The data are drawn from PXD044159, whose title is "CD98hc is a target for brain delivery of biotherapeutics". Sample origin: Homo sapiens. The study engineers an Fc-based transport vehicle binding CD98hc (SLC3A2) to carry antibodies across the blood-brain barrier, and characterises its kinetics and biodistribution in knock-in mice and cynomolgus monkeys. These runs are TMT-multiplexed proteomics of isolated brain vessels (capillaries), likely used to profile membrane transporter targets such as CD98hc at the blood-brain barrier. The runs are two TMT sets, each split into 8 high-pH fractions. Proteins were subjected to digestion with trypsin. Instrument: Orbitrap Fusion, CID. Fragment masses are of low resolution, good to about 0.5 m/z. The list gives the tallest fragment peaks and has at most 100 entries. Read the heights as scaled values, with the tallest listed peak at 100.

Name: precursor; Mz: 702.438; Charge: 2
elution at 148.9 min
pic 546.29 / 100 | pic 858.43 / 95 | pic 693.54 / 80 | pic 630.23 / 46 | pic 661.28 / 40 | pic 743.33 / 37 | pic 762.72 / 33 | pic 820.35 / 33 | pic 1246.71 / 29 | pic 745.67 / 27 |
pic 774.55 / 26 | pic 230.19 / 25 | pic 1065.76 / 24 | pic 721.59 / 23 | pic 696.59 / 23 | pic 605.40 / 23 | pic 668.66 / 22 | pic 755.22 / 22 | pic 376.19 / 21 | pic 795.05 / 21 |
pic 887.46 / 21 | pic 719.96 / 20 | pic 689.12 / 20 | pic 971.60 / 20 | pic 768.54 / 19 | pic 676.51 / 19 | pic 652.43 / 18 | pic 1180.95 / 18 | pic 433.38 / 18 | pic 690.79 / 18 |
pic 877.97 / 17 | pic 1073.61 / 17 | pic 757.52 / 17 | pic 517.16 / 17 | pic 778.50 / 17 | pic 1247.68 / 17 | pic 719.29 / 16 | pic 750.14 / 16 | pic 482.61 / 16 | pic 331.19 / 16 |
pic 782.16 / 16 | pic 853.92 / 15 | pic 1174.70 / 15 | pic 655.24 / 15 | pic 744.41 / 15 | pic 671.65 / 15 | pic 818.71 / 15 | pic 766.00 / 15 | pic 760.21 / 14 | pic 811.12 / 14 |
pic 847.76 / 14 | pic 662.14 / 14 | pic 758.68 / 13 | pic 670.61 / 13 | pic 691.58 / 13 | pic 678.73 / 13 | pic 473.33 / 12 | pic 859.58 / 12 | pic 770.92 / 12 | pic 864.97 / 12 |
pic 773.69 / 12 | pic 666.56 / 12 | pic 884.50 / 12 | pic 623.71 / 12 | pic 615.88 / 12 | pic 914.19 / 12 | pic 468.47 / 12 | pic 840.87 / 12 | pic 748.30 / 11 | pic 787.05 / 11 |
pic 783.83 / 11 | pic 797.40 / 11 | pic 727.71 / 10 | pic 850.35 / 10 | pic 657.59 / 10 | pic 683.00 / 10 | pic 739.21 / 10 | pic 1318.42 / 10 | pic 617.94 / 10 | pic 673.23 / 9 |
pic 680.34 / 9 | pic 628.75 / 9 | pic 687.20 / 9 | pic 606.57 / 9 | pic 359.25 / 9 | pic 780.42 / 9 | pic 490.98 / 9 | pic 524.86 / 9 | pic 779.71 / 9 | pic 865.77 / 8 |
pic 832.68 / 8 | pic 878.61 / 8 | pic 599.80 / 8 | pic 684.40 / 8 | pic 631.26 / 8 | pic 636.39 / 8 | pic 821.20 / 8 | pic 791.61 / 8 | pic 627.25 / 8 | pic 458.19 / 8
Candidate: (tmt)-TWLIDLGK(tmt)
Chance of being right: 0.99
Modified residues: a TMT 6/10/11-plex tag on the N-terminus and a TMT 6/10/11-plex tag on K8; Elemental formula: C61[13C]8H112N12[15N]2O16; Calculated monoisotopic mass: 1402.8590 Da; Share of listed intensity explained: 32%; Cleavages seen: 6 of 7; Neutral mass: 1402.861 Da; Order not fixed by the main ion series: L6-G7
What each peak is: b1 or y4 2+ 331.19 | y1 376.19 | b2 517.16 | y3 546.29 | b3 630.23 | b3 isotope 631.26 | y4 661.28 | y4 isotope 662.14 | precursor-H2O 2+ 693.54 | b4 743.33 | b4 isotope 744.41 | y5 774.55 | b5 858.43 | b5 isotope 859.58 | y6 887.46 | y7 1073.61